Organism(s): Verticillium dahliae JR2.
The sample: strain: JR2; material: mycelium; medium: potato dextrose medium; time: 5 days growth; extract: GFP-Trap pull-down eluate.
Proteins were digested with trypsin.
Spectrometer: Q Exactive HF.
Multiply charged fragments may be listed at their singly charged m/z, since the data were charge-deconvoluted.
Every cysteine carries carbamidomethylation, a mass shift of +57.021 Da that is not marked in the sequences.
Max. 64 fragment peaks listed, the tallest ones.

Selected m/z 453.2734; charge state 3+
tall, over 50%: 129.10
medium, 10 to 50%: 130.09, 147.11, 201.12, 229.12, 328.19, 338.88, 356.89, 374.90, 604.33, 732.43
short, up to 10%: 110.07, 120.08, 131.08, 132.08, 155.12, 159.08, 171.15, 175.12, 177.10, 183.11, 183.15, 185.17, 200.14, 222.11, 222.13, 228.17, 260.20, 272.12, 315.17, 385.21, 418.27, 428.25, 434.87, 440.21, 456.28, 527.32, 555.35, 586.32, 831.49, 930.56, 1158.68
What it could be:
* AKDLVVKGEGTLK [99%]
Modifications: none
Calculated mass: 1356.7977 Da
Matched intensity: 69%
Cleavages seen: 9 of 12
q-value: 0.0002
Taxon: Verticillium dahliae
Fragment annotation: 129.10 y1-H2O+; 130.09 y1-NH3+; 147.11 y1+; 183.11 b2-NH3+; 200.14 b2+; 201.12 y4-NH3++; 260.20 y2+; 315.17 b3+; 328.19 internal DLV; 418.27 y4+; 428.25 b4+; 456.28 internal KDLV; 527.32 b5+; 586.32 y6-H2O+; 604.33 y6+; 732.43 y7+; 831.49 y8+; 930.56 y9+; 1158.68 y11+